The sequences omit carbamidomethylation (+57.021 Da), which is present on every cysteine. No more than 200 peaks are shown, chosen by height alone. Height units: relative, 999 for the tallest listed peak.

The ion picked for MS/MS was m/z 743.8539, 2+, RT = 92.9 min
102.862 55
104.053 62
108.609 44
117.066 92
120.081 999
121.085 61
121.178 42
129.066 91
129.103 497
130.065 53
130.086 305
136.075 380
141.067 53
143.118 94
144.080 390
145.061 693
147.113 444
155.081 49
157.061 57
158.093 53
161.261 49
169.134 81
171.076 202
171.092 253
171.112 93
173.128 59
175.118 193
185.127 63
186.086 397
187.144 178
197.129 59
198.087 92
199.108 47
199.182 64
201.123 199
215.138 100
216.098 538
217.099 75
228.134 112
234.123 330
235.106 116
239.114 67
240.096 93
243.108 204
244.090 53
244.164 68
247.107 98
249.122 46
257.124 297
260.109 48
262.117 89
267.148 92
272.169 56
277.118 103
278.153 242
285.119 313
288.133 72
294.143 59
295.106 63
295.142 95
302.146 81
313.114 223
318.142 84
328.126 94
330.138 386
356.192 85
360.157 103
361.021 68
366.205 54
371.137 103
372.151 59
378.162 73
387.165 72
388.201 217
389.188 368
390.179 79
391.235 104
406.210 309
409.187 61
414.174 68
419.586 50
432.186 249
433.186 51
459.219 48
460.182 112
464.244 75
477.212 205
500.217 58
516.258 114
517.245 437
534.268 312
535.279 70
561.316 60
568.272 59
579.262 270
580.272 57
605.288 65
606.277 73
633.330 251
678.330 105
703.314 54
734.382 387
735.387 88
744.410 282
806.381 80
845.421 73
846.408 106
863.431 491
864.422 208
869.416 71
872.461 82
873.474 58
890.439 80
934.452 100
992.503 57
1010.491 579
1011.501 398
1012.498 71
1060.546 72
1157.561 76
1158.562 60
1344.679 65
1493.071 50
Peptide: SGANFFETVQQMK (prob. 99%)
Calculated monoisotopic mass: 1485.6922 Da | Intensity explained: 65% | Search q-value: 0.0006 | Stretches of unproven order: S1-G2
Ions assigned: immonium M 104.053, a2 117.066, immonium F 120.081, immonium F isotope 121.085, GA internal 129.066, y1-H2O 129.103, y1-NH3 130.086, b2 145.061, y1 147.113, AN-CO internal 158.093, TV-CO internal 173.128, AN internal 186.086, b3-H2O 198.087, TV internal 201.123, b3 216.098, b3 isotope 217.099, VQ internal 228.134, NF-CO internal 234.123, GAN internal 243.108, FE-CO internal 249.122, QQ internal 257.124, QM internal 260.109, NF internal 262.117, FF-CO internal 267.148, FE internal 277.118, y2 278.153, FF internal 295.142, a4 302.146, b4-NH3 313.114, b4 330.138, VQQ internal 356.192, FET-H2O internal 360.157, FET internal 378.162, y3-H2O 388.201, y3-NH3 389.188, GANF internal 390.179, y3 406.210, NFF internal 409.187, b5-NH3 460.182, b5 477.212, y4-H2O 516.258, y4-NH3 517.245, y4 534.268, y4 isotope 535.279, y5 633.330, y6 734.382, y6 isotope 735.387, y7-H2O 845.421, y7-NH3 846.408, y7 863.431, y7 isotope 864.422, y8 1010.491, y8 isotope 1011.501, y8 2nd isotope 1012.498, y9 1157.561, y9 isotope 1158.562

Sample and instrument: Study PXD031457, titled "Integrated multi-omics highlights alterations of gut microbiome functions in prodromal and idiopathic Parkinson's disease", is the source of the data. Sample conditions: organism: human gut metagenome; material: feces. Enzyme: trypsin. Spectra were acquired on Q Exactive HF.